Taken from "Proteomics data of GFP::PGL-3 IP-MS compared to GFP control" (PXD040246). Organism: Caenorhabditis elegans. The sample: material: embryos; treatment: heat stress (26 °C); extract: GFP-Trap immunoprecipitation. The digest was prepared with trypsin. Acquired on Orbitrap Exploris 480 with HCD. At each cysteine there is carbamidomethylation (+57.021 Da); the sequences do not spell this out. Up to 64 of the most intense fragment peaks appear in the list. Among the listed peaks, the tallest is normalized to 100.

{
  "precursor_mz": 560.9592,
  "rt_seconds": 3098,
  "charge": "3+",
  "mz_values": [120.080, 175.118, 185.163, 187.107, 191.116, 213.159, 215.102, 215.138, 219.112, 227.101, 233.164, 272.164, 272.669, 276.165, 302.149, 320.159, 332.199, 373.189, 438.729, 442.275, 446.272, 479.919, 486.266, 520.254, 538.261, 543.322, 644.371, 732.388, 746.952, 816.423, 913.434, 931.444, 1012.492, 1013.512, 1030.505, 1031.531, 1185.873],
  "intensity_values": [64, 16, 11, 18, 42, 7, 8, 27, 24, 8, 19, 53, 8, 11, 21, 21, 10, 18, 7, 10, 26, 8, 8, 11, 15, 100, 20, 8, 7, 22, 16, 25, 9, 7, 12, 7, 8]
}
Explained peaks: {"y1 +R": 175.118, "y2 +T": 276.165, "y4 +GI": 446.272, "y5 +P": 543.322, "y5++": 272.164, "y6 +T": 644.371, "y8 +GD": 816.423, "y9 +D": 931.444, "y10 +V": 1030.505, "b2 +AF": 219.112, "b3 +T": 320.159, "b5 +AF": 538.261, "y9-H2O": 913.434, "y10-H2O": 1012.492, "b3-H2O": 302.149, "b4-H2O": 373.189, "b5-H2O": 520.254, "a2": 191.116, "IV-CO internal": 185.163, "VD-CO internal": 187.107, "IV internal": 213.159, "VD internal": 215.102, "IT internal": 215.138, "F immonium": 120.080}
Possible peptides:
  AFTAFIVDGDTPGITR (99%)
PTMs: none
Molecular formula: C76H117N19O24
Calculated monoisotopic mass: 1679.8519 Da
Explained intensity: 84%
Measured neutral mass: 1679.856 Da
Stretches of unproven order: A1-F2, A4-F5, G9-D10, G13-I14